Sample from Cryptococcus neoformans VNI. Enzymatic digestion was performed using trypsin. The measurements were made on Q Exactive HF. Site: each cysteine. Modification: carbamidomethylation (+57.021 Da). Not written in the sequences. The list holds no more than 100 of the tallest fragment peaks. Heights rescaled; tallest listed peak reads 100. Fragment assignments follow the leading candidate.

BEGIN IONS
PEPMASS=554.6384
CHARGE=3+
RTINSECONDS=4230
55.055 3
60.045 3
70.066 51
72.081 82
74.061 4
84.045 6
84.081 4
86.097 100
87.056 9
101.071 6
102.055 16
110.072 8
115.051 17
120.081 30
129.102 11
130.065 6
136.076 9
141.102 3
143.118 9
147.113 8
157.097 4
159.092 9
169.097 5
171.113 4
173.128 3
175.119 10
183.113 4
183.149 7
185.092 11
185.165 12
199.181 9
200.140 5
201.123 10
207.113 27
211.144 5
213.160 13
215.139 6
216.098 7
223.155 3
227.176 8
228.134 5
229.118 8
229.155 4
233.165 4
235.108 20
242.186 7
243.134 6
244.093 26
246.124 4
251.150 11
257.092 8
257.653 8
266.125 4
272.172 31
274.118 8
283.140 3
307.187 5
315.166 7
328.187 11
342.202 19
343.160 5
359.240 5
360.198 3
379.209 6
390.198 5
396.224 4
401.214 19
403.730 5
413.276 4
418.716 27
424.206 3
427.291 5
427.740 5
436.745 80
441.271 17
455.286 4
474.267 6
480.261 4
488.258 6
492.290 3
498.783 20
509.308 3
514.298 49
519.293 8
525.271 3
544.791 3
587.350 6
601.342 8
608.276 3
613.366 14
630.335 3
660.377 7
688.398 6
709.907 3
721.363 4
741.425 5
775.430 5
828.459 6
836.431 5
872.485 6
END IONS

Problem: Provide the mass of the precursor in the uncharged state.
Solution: Multiplying (m/z − 1.00728) by 3 gives a neutral mass of 1660.893 Da.

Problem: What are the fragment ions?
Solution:
* 60.045 = imm S
* 70.066 = imm P
* 72.081 = imm V
* 84.045 = imm E-18
* 86.097 = imm L/I
* 87.056 = a2
* 102.055 = imm E
* 110.072 = imm H
* 115.051 = b2
* 129.102 = internal-VG-28
* 143.118 = internal-AV-28
* 157.097 = internal-VG
* 171.113 = internal-AV
* 173.128 = internal-LS-28
* 175.119 = y1
* 183.113 = internal-LS-18
* 185.165 = internal-VI-28
* 199.181 = internal-IL-28
* 201.123 = internal-LS
* 213.160 = internal-VI
* 215.139 = internal-IE-28
* 216.098 = a3
* 223.155 = internal-HI-28
* 227.176 = internal-IL
* 228.134 = internal-VGA
* 229.118 = internal-EV
* 243.134 = internal-IE
* 244.093 = b3
* 251.150 = internal-HI
* 257.653 = y4(2+)
* 266.125 = internal-GAH
* 272.172 = y2
* 307.187 = y5(2+)
* 315.166 = a4
* 342.202 = internal-VIE
* 343.160 = b4
* 379.209 = internal-GAHI
* 401.214 = y3
* 514.298 = y4
* 525.271 = b12(2+)
* 608.276 = b7
* 613.366 = y5
* 660.377 = y13(2+)
* 709.907 = y14(2+)
* 721.363 = b8
* 741.425 = y7
* 828.459 = y8

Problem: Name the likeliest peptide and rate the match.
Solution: GGEVGAHILSGAVIEPR (very strong, 99%)
Likely also present: FSPSTLDAIR, 2+, precursor 553.80. Ions: b2 235.108, y3 359.240, y4 474.267, y5 587.350, y6 688.398, y7 775.430, y8 872.485